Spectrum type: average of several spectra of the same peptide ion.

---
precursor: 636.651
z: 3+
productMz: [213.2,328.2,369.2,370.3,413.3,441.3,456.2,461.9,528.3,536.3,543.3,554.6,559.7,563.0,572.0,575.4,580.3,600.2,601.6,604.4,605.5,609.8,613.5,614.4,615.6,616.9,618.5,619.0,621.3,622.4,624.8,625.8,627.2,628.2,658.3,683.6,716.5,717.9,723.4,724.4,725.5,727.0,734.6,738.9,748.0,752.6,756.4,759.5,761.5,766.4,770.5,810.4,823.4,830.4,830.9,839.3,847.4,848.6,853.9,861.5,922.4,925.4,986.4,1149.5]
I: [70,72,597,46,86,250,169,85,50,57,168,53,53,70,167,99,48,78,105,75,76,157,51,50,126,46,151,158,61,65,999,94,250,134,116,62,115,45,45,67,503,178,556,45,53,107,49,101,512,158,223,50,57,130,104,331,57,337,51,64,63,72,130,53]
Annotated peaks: {"369.2": "y3 +PPR", "456.2": "y4 +S", "543.3": "y5 +S", "658.3": "y6 +D", "759.5": "y7 +T", "922.4": "y8 +Y", "461.9": "y8++", "572.0": "y10++ +GY", "734.6": "y13++ +PDL", "848.6": "y15++ +DI", "213.2": "b2 +LV", "328.2": "b3 +D", "441.3": "b4 +I", "766.4": "b7 +PDL", "823.4": "b8 +G", "986.4": "b9 +Y", "1149.5": "b10 +Y", "575.4": "b10++", "727.0": "b13++ +TDS", "770.5": "b14++ +S", "725.5": "y13-H2O++", "616.9": "b11-H2O++", "717.9": "b13-H2O++", "761.5": "b14-H2O++", "413.3": "a4", "370.3": "y3 isotope"}
Sequence: LVDIPDLGYYTDSSPPR
Est. probability: 99%
Next best: n/a
Modified residues: none
Matched intensity: 53%
Backbone bonds with an ion: 11 of 16
Source protein: Long-chain-fatty-acid--CoA ligase 2 (lcf2, Q9P7D7)
Order taken from the database: L1-V2, P5-L7, P15-R17

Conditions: Sample organism: Schizosaccharomyces pombe. Tandem mass spectra were obtained by CID. The fragment scans are low resolution (about ±0.5 m/z).